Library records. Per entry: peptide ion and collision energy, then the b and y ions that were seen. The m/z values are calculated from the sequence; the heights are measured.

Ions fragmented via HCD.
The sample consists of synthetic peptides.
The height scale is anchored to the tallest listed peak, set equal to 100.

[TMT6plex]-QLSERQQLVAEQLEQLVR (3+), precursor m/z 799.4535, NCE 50
175.119 100 "y1"
274.187 12 "y2"
358.229 84 "b1"
387.271 9 "y3"
422.248 13 "b5^2"
471.313 47 "b2"
486.277 11 "b6^2"
515.330 22 "y4"
550.307 36 "b7^2"
558.345 38 "b3"
606.849 33 "b8^2"
644.373 8 "y5"
656.383 33 "b9^2"
687.387 35 "b4"
691.901 19 "b10^2"
756.423 22 "b11^2"
757.457 10 "y6"
820.452 9 "b12^2"
843.489 11 "b5"
855.487 3 "y14^2"
885.515 10 "y7"
941.515 2 "b14^2"
971.547 6 "b6"
1014.558 8 "y8"
1085.595 16 "y9"
1099.606 4 "b7"
1184.663 13 "y10"
1212.690 3 "b8"
1297.747 4 "y11"
1311.758 2 "b9"
1382.795 2 "b10"
1511.838 4 "b11"
1553.865 1 "y13"

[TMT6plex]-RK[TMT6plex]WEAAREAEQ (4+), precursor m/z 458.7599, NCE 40
147.076 100 "y1"
193.639 20 "b1^2"
310.541 9 "b3^3"
353.555 54 "b4^3"
377.234 26 "b5^3"
386.271 9 "b1"
400.913 37 "b6^3"
452.947 49 "b7^3"
495.961 66 "b8^3"
519.640 31 "b9^3"
529.829 20 "b4^2"
562.654 54 "b10^3"
600.866 49 "b6^2"
703.337 23 "y6"
774.374 29 "y7"
1089.496 11 "y9"

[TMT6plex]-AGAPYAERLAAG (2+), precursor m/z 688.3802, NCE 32
147.076 2 "y2"
218.114 2 "y3"
301.207 22 "b1"
358.229 14 "b2"
429.266 49 "b3"
487.299 20 "y5"
523.285 41 "b8^2"
526.319 2 "b4"
579.827 12 "b9^2"
615.346 25 "b10^2"
616.341 3 "y6"
650.864 28 "b11^2"
687.378 100 "y7"
689.382 23 "b5"
760.419 20 "b6"
850.442 2 "y8"
889.462 14 "b7"
947.495 46 "y9"
1018.532 5 "y10"
1075.553 24 "y11"

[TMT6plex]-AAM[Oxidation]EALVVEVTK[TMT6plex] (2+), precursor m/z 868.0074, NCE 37
301.207 89 "b1"
372.244 75 "b2"
376.276 92 "y1"
477.323 100 "y2"
519.280 12 "b3"
576.392 75 "y3"
648.322 21 "b4"
705.434 76 "y4"
719.360 35 "b5"
804.503 87 "y5"
832.444 39 "b6"
903.571 55 "y6"
931.512 27 "b7"
1016.655 30 "y7"
1030.580 12 "b8"
1087.692 25 "y8"
1159.623 11 "b9"
1216.735 15 "y9"
1258.691 5 "b10"
1359.739 1 "b11"
1434.807 1 "y11"

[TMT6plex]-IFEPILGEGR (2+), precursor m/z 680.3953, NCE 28
175.119 14 "y1"
232.140 100 "y2"
343.254 85 "b1"
361.183 1 "y3"
418.204 8 "y4"
490.323 14 "b2"
531.289 4 "y5"
619.365 64 "b3"
644.373 2 "y6"
716.418 2 "b4"
741.425 49 "y7"
829.502 12 "b5"
870.468 7 "y8"
942.586 11 "b6"
999.608 4 "b7"
1017.536 35 "y9"
1128.650 25 "b8"
1185.672 5 "b9"

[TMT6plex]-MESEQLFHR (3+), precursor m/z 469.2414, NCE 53
156.593 7 "y2^2"
175.119 100 "y1"
312.178 24 "y2"
361.211 86 "b1"
459.246 22 "y3"
490.253 93 "b2"
572.330 7 "y4"
577.285 39 "b3"
706.328 7 "b4"

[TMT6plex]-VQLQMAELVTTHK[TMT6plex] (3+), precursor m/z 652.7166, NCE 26
257.171 32 "y2^2"
307.695 27 "y3^2"
329.239 5 "b1"
358.219 41 "y4^2"
376.276 53 "y1"
407.753 20 "y5^2"
457.297 7 "b2"
464.295 24 "y6^2"
513.335 90 "y2"
528.816 9 "y7^2"
570.381 6 "b3"
614.382 53 "y3"
629.855 5 "y9^2"
698.440 33 "b4"
715.430 100 "y4"
790.937 18 "b12^2"
814.498 40 "y5"
829.480 22 "b5"
900.517 42 "b6"
927.582 9 "y6"
1029.560 76 "b7"
1056.625 6 "y7"
1142.644 33 "b8"
1241.713 22 "b9"
1342.760 6 "b10"
1443.808 3 "b11"

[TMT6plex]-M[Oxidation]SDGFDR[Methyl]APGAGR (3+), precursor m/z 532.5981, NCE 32
175.119 9 "y1"
229.130 7 "y5^2"
264.648 3 "y6^2"
349.706 45 "y7^2"
360.199 2 "y4"
377.206 2 "b1"
457.252 24 "y5"
509.265 100 "y10^2"
528.289 16 "y6"
534.753 5 "b7^2"
566.778 15 "y11^2"
570.271 3 "b8^2"
579.265 15 "b3"
610.294 13 "y12^2"
636.286 3 "b4"
647.308 4 "b10^2"
682.827 6 "b11^2"
711.338 8 "b12^2"
783.354 2 "b5"
898.381 6 "b6"

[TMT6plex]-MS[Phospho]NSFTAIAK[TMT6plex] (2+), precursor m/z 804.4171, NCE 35
361.211 51 "b1"
376.276 100 "y1"
447.313 91 "y2"
528.209 7 "b2"
560.397 38 "y3"
631.434 36 "y4"
642.252 3 "b3"
729.284 3 "b4"
732.482 36 "y5"
879.550 14 "y6"
966.582 17 "y7"
1080.625 17 "y8"
1161.521 3 "b8"